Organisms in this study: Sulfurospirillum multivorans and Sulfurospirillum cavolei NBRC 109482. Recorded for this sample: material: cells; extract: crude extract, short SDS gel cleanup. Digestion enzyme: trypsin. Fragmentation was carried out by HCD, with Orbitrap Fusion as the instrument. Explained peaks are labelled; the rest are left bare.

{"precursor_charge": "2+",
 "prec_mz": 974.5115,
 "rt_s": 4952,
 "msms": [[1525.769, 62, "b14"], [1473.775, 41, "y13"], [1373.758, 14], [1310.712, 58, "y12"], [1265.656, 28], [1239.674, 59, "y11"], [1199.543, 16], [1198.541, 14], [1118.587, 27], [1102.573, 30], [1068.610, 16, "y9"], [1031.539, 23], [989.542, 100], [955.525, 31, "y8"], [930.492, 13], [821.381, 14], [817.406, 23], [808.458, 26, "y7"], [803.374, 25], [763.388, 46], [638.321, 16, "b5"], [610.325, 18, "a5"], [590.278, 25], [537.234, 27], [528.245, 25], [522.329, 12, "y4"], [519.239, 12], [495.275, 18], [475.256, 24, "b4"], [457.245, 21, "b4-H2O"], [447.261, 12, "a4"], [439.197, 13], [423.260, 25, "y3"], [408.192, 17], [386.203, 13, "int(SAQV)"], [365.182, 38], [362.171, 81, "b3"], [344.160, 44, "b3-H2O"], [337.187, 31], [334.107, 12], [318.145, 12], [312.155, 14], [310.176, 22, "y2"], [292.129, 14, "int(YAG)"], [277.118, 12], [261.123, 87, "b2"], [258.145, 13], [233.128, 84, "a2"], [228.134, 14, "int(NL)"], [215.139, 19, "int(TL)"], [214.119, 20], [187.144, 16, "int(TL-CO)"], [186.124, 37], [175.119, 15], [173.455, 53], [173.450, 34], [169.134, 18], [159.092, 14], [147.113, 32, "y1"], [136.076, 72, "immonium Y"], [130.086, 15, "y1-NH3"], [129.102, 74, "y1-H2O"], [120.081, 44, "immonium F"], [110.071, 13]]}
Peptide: PYTLYAGNLFSAQVLYK
Certainty: 99%
Chemical formula: C94H138N20O25; Intensity explained: 55%; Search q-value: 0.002; Protein match: Periplasmic component of nickel/cobalt ECF transporter, NikK (SMUL_1631, A0AA86AMC1); Location: 148-164; Protein's organism: Sulfurospirillum multivorans